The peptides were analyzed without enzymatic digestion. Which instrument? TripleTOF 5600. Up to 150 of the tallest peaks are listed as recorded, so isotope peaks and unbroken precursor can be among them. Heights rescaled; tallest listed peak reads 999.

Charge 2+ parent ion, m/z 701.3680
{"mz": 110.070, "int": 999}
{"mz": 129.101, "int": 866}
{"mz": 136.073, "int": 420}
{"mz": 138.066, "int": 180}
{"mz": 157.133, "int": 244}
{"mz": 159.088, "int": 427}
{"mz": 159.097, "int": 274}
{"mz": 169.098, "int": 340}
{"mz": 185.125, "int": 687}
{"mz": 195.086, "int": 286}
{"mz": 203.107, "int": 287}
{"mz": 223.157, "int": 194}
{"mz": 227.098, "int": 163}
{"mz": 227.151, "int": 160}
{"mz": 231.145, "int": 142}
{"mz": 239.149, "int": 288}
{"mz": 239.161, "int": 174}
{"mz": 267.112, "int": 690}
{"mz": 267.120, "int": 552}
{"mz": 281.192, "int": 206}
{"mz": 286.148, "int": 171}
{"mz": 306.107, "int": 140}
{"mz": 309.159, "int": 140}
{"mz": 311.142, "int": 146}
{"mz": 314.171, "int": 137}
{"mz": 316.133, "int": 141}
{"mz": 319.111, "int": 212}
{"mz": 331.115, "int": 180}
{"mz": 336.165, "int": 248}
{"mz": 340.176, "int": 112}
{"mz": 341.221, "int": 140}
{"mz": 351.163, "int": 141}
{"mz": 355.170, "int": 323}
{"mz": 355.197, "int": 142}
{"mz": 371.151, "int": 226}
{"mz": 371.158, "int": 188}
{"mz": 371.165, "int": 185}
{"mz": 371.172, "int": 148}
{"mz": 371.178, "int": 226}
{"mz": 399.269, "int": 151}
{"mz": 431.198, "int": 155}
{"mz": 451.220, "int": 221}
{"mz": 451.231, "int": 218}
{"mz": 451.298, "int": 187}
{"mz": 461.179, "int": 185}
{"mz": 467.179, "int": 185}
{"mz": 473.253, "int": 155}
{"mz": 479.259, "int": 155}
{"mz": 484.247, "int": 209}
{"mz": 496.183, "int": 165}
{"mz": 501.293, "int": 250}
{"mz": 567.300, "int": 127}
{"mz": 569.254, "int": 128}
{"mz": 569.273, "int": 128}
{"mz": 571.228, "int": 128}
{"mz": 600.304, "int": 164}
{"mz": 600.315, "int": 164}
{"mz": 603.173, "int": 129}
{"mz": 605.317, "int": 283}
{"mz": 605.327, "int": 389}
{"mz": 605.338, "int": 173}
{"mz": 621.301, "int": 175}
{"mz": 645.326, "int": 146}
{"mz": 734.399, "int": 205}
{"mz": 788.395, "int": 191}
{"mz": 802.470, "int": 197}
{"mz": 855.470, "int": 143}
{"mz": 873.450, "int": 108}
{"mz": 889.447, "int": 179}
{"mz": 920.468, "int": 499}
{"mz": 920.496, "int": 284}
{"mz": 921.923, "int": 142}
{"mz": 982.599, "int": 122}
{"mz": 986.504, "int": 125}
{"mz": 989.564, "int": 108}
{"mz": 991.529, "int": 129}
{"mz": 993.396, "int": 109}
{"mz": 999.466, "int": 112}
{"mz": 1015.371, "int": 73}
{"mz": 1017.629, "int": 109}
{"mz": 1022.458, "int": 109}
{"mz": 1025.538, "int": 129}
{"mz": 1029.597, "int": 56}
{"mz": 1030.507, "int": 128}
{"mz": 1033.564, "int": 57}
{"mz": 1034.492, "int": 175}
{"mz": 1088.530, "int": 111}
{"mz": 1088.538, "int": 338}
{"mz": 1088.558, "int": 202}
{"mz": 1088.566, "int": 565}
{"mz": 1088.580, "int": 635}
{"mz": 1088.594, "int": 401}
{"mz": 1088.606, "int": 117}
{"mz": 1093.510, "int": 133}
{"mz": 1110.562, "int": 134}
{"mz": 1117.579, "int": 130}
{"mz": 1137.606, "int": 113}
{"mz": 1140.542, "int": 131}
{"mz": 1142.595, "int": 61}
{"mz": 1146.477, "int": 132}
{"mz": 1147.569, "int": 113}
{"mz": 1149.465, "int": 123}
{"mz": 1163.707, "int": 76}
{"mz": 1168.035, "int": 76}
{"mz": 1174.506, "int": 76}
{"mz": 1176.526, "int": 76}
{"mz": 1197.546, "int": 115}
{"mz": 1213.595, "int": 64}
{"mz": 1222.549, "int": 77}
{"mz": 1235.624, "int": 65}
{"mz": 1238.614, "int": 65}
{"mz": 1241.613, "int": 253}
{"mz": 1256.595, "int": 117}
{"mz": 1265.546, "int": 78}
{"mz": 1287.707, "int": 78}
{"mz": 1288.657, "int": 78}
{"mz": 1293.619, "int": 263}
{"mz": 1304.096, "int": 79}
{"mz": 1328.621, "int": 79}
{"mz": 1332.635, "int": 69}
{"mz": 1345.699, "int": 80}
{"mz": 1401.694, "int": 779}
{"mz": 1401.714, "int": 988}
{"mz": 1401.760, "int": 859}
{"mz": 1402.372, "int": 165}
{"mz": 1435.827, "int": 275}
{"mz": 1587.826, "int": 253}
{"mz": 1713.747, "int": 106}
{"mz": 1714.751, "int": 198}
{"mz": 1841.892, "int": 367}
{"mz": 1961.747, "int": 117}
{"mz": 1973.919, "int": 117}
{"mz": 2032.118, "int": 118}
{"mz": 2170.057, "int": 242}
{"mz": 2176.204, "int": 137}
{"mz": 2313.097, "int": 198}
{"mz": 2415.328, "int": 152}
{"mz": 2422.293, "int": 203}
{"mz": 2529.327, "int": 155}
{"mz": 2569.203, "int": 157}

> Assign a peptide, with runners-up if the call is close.
LAEPAWLHIHGGT
Reliability: 0.95

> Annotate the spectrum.
110.070 -> imm. H, 157.133 -> a2, 159.088 -> imm. W, 185.125 -> b2, 314.171 -> b3, 371.165 -> y4, 484.247 -> y5, 600.304 -> y11-H2O^2+, 621.301 -> y6, 734.399 -> y7, 920.468 -> y8, 991.529 -> y9, 1088.566 -> y10, 1288.657 -> y12, 1401.714 -> p

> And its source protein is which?
Transmembrane protein 127 (TMEM127, O75204), residues 48 to 60.

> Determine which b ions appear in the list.
b2 and b3.

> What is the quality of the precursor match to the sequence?
Calculated m/z 701.3673 implies an error of +1.0 ppm.